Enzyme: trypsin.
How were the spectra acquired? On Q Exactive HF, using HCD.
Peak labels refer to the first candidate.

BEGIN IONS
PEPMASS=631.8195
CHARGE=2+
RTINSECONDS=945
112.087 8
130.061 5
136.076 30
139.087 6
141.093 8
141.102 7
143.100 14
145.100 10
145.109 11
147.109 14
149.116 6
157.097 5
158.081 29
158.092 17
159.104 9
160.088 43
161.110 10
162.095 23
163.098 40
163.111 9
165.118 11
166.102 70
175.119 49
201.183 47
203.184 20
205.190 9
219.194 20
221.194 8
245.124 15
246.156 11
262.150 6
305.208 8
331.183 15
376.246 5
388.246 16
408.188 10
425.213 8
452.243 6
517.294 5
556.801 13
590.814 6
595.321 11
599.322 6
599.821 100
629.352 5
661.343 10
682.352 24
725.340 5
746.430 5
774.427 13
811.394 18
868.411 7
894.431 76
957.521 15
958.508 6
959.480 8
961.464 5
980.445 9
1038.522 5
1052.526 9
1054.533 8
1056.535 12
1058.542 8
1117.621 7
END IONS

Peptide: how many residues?
8 amino acid residues.

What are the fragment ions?
175.12: y1 +R, 262.15: y2 +S, 425.21: y3 +Y, 595.32: y5 +GL, 682.35: y6 +S, 811.39: y7 +E, 452.24: b1 +(+304.21)-M(+15.99), 725.34: b4 +ESG, 158.09: y1-NH3, 245.12: y2-NH3, 408.19: y3-NH3, 517.29: b2-CH4SO, 661.34: b4-CH4SO, 774.43: b5-CH4SO, 599.82: parent-CH4SO++, 112.09: Imm-R-NH3, 136.08: Imm-Y

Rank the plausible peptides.
1. (+304.21)-M(+15.99)ESGLYSR 99%

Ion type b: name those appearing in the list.
b1 and b4.

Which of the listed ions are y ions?
y1, y2, y3, y5, y6 and y7.

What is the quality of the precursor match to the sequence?
The calculated m/z is 631.8212, so the error is -2.8 ppm.